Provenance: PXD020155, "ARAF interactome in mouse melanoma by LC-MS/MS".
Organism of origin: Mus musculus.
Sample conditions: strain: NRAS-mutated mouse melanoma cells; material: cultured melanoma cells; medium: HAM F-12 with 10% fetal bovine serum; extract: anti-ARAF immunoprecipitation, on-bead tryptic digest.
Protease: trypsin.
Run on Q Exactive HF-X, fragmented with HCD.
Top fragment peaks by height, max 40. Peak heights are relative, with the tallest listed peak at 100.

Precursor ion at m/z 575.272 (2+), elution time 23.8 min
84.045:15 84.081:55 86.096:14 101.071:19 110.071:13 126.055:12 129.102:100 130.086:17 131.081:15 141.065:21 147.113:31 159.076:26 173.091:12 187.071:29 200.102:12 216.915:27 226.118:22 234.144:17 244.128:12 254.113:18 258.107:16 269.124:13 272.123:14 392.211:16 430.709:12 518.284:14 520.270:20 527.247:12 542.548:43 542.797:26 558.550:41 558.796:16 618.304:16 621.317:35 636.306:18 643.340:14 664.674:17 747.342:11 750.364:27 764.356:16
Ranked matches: {"(ac)-AGTQETGASASK": "99%"}
Formula: C45H76N14O21 | Theoretical neutral mass: 1148.5309 Da | Bond coverage: 7 of 11 | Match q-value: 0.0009 | Organism: Mus musculus | Order not fixed by the main ion series: A1-T3, G7-A8, S9-A10
Peak labels:
84.045,immonium E-H2O
84.081,immonium K-NH3
101.071,immonium Q
129.102,y1-H2O
130.086,y1-NH3
147.113,y1
234.144,y2
244.128,a3
254.113,b3-H2O
272.123,b3
392.211,y4
430.709,y9-H2O^2
520.270,y6
621.317,y7
750.364,y8